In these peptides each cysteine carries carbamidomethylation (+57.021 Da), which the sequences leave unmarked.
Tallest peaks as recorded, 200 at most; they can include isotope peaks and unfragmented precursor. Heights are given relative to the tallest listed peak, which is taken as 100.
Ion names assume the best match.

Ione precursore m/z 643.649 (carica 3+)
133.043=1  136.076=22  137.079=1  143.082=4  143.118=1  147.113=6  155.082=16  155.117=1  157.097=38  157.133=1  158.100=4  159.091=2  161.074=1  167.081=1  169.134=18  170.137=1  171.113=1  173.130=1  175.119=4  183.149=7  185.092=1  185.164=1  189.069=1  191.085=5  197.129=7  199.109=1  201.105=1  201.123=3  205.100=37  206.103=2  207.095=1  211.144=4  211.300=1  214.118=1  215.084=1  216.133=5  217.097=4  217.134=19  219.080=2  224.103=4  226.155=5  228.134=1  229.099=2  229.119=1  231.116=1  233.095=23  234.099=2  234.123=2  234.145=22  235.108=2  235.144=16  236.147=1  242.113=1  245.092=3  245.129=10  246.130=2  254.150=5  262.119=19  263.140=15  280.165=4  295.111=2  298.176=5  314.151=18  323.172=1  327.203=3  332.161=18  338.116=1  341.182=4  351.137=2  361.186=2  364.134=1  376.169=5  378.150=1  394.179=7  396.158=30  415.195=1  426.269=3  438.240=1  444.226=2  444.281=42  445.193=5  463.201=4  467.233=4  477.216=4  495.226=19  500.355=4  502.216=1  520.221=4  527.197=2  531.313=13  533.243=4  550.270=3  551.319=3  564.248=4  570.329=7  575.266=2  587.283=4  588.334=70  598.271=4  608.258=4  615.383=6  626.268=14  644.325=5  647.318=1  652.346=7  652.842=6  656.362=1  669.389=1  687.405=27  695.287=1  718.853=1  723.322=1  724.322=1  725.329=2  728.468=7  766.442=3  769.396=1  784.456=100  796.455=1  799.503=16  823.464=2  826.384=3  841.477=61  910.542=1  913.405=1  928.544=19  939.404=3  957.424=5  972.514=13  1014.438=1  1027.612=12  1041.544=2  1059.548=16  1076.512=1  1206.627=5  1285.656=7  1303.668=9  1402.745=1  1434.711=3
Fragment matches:
* 147.113 = y1
* 234.145 = y2
* 444.281 = y4
* 531.313 = y5
* 588.334 = y6
* 687.405 = y7
* 784.456 = y8
* 841.477 = y9
* 972.514 = y10
* 1059.548 = y11
* 1206.627 = y12
* 1303.668 = y13
* 1434.711 = y14
* 233.095 = b2
* 396.158 = b3
* 495.226 = b4
* 626.268 = b5
* 723.322 = b6
* 957.424 = b8
* 216.133 = y2-H2O
* 426.269 = y4-H2O
* 570.329 = y6-H2O
* 669.389 = y7-H2O
* 766.442 = y8-H2O
* 823.464 = y9-H2O
* 1041.544 = y11-H2O
* 1285.656 = y13-H2O
* 215.084 = b2-H2O
* 378.150 = b3-H2O
* 477.216 = b4-H2O
* 608.258 = b5-H2O
* 939.404 = b8-H2O
* 205.100 = a2
* 467.233 = a4
* 598.271 = a5
* 155.082 = internal GP
* 157.097 = internal VG
* 161.074 = internal MG-CO
* 167.081 = internal SP-H2O
* 169.134 = internal PV-CO
* 173.130 = internal IS-CO
* 183.149 = internal PI-CO
* 185.092 = internal SP
* 189.069 = internal MG
* 191.085 = internal SM-CO
* 197.129 = internal PV
* 201.105 = internal MP-CO
* 201.123 = internal IS
* 211.144 = internal PI
* 217.097 = internal FS-H2O
* 217.134 = internal PF-CO
* 219.080 = internal SM
* 224.103 = internal GSP-H2O
* 229.099 = internal MP
* 231.116 = internal VM
* 235.108 = internal FS
* 235.144 = internal YV-CO
* 242.113 = internal GSP
* 245.129 = internal PF
* 254.150 = internal GPV
* 263.140 = internal YV
* 280.165 = internal SPI-H2O
* 295.111 = internal MY
* 298.176 = internal SPI
* 314.151 = internal PFS-H2O
* 332.161 = internal PFS
* 341.182 = internal PVGS
* 376.169 = internal MPF
* 394.179 = internal MYV
* 463.201 = internal MPFS
* 520.221 = internal PFSMG
* 551.319 = internal PVGSPI
* 136.076 = immonium Y
* 137.079 = immonium Y isotope
* 158.100 = internal VG isotope
* 170.137 = internal PV-CO isotope
* 206.103 = a2 isotope
* 234.099 = b2 isotope
* 236.147 = internal YV-CO isotope
* 246.130 = internal PF isotope
Possible peptides:
1) TMYVMPFSMGPVGSPISK [99%]
Modifications: none
Formula: C87H137N19O24S3
Theoretical neutral mass: 1927.9246 Da
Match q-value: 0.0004
Neutral mass: 1927.925 Da
Order not shown by the fragments: T1-M2, P15-I16

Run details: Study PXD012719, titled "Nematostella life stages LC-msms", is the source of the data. Taxon: Nematostella vectensis. Enzyme: trypsin. MS instrument: Q Exactive. Where isotope peaks gave a fragment's charge, it was converted to its singly charged m/z.